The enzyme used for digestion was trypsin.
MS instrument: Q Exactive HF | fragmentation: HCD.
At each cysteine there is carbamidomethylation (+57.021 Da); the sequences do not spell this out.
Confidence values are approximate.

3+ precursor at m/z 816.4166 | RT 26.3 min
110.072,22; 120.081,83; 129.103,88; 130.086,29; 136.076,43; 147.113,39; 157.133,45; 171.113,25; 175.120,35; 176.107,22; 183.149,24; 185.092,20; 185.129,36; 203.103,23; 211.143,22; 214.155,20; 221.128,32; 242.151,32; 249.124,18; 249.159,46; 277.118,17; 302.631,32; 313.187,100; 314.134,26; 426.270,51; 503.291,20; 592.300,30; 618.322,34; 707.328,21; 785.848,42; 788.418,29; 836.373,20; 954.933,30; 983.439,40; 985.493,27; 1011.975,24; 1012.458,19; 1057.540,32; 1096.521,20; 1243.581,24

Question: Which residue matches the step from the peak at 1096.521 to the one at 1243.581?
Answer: The observed gap, 147.060, agrees with the residue mass of phenylalanine (F), 147.068.

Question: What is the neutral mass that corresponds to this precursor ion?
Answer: Result 2446.228 Da; calc: (m/z − 1.00728) × 3.

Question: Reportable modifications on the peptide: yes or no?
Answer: No.

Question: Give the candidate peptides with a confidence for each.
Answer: ALQLIGASPDHTFIFEDSSSGVR
Confidence in the match: 0.99

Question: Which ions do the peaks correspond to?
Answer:
m/z 313.19: b3
m/z 120.08: immonium F
m/z 426.27: b4
m/z 157.13: a2
m/z 983.44: y9
m/z 185.13: b2
m/z 175.12: y1
m/z 242.15: int(LQ)
m/z 221.13: int(TF-CO)
m/z 592.30: y6
m/z 954.93: y18^2
m/z 171.11: int(IG)
m/z 1243.58: y11
m/z 110.07: immonium H
m/z 707.33: y7
m/z 214.16: int(LQ-CO)
m/z 1096.52: y10
m/z 185.09: int(SP)
m/z 836.37: y8
m/z 249.12: int(TF)
m/z 277.12: int(FE)

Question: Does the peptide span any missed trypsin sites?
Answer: None were missed.

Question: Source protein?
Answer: Haloacid dehalogenase-like hydrolase domain-containing protein Sgpp (LOC100831053, A0A0Q3FIK9), residues 224 to 246.

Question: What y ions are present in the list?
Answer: y1, y6, y7, y8, y9, y10, y11 and y18.